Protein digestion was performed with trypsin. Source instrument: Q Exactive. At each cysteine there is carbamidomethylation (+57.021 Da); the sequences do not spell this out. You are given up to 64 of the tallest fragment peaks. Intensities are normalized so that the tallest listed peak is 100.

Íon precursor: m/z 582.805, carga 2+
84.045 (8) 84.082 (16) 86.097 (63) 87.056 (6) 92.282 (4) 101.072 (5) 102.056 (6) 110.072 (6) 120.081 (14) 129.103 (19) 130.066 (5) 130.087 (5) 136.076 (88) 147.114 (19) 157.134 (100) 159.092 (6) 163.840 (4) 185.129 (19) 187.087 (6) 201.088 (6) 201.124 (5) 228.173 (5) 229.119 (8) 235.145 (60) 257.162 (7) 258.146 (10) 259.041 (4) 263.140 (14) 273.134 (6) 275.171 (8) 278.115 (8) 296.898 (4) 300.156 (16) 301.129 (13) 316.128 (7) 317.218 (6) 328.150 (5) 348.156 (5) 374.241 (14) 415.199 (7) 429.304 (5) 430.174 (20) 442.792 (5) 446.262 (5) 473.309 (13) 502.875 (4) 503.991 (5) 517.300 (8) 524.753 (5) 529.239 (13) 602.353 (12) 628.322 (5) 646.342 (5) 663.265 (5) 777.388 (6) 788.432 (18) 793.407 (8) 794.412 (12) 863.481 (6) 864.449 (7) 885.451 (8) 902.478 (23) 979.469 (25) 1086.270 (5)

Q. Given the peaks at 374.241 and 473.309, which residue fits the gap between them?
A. For a gap of 99.068, the match is valine (V), with residue mass 99.068.

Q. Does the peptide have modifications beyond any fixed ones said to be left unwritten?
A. No, nothing to report.

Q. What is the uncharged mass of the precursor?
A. 1163.595 Da, calculated as (m/z − 1.00728) × 2.

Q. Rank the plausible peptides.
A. VYNWEVVQK
Confidence: 0.99

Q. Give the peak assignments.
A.
84.045	Imm-E-H2O
84.082	Imm-K-NH3
87.056	Imm-N
101.072	Imm-Q
102.056	Imm-E
129.103	y1-H2O
130.087	y1-NH3
136.076	Imm-Y
147.114	y1
159.092	Imm-W
235.145	a2
257.162	y2-H2O
258.146	y2-NH3
263.140	b2
275.171	y2
374.241	y3
415.199	int(WEV)
430.174	int(NWE)
473.309	y4
529.239	int(NWEV)
602.353	y5
788.432	y6
885.451	y7-NH3
902.478	y7

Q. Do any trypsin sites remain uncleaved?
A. Missed sites: 0.

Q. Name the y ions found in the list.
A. y1, y2, y3, y4, y5, y6 and y7.

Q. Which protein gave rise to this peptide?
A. Prefoldin subunit 3 (FUG_LOCUS356285, A0A4E9EDM6, Gibberella zeae), residues 188 to 196.